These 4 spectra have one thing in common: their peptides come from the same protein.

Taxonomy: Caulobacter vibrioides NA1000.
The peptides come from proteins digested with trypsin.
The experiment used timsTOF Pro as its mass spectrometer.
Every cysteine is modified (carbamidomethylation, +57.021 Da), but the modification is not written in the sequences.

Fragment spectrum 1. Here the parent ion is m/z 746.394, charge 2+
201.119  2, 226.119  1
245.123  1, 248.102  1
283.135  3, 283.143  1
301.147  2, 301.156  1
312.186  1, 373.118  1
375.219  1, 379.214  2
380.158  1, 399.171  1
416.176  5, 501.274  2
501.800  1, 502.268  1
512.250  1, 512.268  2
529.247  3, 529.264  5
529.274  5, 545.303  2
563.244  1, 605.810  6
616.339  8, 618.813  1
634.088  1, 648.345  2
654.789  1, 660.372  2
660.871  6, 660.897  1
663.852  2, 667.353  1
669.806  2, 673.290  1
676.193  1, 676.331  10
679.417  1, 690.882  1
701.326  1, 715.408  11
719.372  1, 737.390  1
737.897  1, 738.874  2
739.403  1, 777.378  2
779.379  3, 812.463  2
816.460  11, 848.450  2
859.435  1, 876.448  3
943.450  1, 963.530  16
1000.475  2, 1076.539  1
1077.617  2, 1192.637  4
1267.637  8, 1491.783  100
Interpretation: GDKDIFTVAEALGR - 0.99
Fragment assignments: 545.303 y5, 616.339 y6, 715.408 y7, 816.460 y8, 963.530 y9, 660.372 y12²⁺, 301.147 b3, 416.176 b4, 529.264 b5, 676.331 b6, 777.378 b7, 876.448 b8, 1076.539 b10, 283.143 b3-H2O, 859.435 b8-NH3, 848.450 a8, 737.390 p-H2O²⁺, 1491.783 p, 737.897 p-H2O²⁺ isotope

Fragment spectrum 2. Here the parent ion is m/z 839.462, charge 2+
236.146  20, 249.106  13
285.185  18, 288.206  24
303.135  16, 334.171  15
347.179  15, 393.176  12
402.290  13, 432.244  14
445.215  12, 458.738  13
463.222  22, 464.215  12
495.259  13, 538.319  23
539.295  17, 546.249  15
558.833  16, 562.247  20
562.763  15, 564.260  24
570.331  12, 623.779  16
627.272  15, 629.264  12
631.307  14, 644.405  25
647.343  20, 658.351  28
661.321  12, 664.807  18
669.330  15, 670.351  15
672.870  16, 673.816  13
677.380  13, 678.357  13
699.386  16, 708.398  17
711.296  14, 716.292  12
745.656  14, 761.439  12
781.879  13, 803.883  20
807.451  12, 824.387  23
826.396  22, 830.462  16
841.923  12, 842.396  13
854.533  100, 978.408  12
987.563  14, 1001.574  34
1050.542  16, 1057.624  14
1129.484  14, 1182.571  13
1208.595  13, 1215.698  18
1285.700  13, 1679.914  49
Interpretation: YVAETLM(+15.99)PLVLDLGK - 0.99
Fragment assignments: 432.244 y4, 644.405 y6, 854.533 y8, 1001.574 y9, 1215.698 y11, 672.870 y12²⁺, 708.398 y13²⁺, 334.171 b3, 463.222 b4, 564.260 b5, 824.387 b7, 699.386 y13-H2O²⁺, 445.215 b4-H2O, 546.249 b5-H2O, 830.462 p-H2O²⁺, 538.319 PLVLD internal

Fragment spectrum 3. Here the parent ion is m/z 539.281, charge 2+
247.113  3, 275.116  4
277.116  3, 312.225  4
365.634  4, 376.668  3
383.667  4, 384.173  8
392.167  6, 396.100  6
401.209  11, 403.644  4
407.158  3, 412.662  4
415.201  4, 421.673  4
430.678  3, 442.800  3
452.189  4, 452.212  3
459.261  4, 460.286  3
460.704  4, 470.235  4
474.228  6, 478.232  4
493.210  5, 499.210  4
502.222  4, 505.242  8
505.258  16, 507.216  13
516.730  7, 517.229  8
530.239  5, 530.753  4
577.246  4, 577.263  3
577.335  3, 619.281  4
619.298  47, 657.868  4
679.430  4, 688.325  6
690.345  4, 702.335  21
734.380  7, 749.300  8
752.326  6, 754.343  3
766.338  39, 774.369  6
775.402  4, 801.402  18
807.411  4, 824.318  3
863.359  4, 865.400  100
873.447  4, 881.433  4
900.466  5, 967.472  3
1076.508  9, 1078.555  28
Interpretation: IVVM(+15.99)NLCGR - 0.99
Fragment assignments: 392.167 y3, 505.258 y4, 619.298 y5, 766.338 y6, 383.667 y6²⁺, 865.400 y7, 312.225 b3, 459.261 b4, 702.335 y6-CH4SO, 749.300 y6-NH3, 801.402 y7-CH4SO, 900.466 y8-CH4SO, 474.228 y8-NH3²⁺

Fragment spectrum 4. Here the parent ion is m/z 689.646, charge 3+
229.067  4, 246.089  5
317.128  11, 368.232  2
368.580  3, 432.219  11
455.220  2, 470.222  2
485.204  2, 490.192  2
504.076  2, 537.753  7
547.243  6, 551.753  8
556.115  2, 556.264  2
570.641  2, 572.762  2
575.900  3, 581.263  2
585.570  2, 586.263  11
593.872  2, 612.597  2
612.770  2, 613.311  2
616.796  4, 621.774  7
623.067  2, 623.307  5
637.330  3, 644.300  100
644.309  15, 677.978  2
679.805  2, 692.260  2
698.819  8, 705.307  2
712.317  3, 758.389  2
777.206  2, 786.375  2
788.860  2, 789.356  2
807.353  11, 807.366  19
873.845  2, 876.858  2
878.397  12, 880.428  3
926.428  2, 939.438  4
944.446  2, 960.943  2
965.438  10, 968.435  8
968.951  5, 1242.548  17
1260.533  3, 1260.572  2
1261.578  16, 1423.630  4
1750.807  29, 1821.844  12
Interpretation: MNAPAKPNDYSAYPDAEGR - 0.99
Fragment assignments: 432.219 y4, 547.243 y5, 644.300 y6, 807.366 y7, 878.397 y8, 965.438 y9, 1750.807 y16, 1821.844 y17, 968.435 y18²⁺, 246.089 b2, 317.128 b3, 613.311 b6, 939.438 b9, 470.222 b9²⁺, 551.753 b10²⁺, 1260.572 b12, 1423.630 b13, 712.317 b13²⁺, 789.356 y7-H2O, 229.067 b2-NH3, 586.263 b11-H2O²⁺, 1242.548 b12-H2O, 621.774 b12-H2O²⁺, 368.232 APAK internal, 485.204 YSAY internal, 490.192 PNDY internal

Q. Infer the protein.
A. Tryptophan synthase beta chain (trpB, P12290).

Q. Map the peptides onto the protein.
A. MNAPAKPNDYSAYPDAEGR (1-19), YVAETLMPLVLDLGK (27-41), IVVMNLCGR (382-390), GDKDIFTVAEALGR (391-404).

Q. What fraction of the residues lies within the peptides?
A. The protein has 406 residues and they cover 57 of them (14%).